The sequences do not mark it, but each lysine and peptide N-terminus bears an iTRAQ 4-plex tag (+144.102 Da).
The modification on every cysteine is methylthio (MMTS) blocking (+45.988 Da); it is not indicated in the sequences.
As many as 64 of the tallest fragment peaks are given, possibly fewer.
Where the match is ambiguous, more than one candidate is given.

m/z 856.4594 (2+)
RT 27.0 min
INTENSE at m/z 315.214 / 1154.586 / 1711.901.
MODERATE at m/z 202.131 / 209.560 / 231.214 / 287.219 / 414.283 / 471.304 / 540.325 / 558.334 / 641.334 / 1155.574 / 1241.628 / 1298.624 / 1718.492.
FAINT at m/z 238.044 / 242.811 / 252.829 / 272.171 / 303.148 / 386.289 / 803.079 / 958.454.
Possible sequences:
1. GIVGSPVSTEPGNTPR: 99%
Modifications: only the fixed ones; Monoisotopic mass: 1710.9022 Da; Matched intensity: 79%; Neutral mass: 1710.904 Da; Peptide ends: one end was not made by the enzyme; Residues the ladder does not order: P6-V7, S8-E10, P11-T14, P15-R16
Peak annotations:
| m/z | ion |
|---|---|
| 202.131 | b1 |
| 272.171 | y2 |
| 287.219 | a2 |
| 315.214 | b2 |
| 386.289 | a3 |
| 414.283 | b3 |
| 471.304 | b4 |
| 540.325 | b5-H2O |
| 558.334 | b5 |
| 641.334 | y6 |
| 958.454 | y9 |
| 1154.586 | y11 |
| 1241.628 | y12 |
| 1298.624 | y13 |
| 1711.901 | precursor |

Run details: The study covers Triticum aestivum and Triticum turgidum subsp. durum. Sample details: material: wholemeal flour (grain); extract: total extractable protein (50% 1-propanol, Tris-HCl, DTT), tryptic peptides; itraq mix: control cultivar (114, 116) and ATI-silenced line (115, 117). Protease used: trypsin. Measured on Q Exactive HF.